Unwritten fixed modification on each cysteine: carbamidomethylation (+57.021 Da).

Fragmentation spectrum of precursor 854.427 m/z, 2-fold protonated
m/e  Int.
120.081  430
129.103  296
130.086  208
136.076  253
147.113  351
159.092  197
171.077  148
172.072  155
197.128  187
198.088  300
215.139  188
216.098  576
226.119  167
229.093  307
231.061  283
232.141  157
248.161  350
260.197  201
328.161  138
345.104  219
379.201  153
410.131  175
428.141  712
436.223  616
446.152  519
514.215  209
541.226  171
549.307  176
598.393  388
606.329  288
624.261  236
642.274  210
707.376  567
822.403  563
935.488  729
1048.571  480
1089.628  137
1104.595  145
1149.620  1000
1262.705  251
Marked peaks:
y1+ +K: 147.11
y2+ +T: 248.16
y3+ +M: 379.20
y4+ +G: 436.22
y5+ +I: 549.31
y6+ +G: 606.33
y7+ +T: 707.38
y8+ +D: 822.40
y9+ +L: 935.49
y10+ +I: 1048.57
y11+ +T: 1149.62
y12+ +L: 1262.71
b2+ +DD: 231.06
b3+ +N: 345.10
b4+ +T: 446.15
y1-H2O+: 129.10
y1-NH3+: 130.09
b4-H2O+: 428.14
b5-H2O+: 541.23
b6-H2O+: 642.27
internal TL-H2O: 197.13
internal NT-H2O: 198.09
internal TL: 215.14
internal NT: 216.10
Interpretation: DDNTLTILDTGIGMTK - 99%
Modified residues: none | Molecular formula: C71H122N18O28S | Calculated monoisotopic mass: 1706.8397 Da | Bond coverage: 14 of 15 | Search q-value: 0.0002 | Observed mass: 1706.839 Da

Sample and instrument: Digestion protease: trypsin. Data were collected on Q Exactive.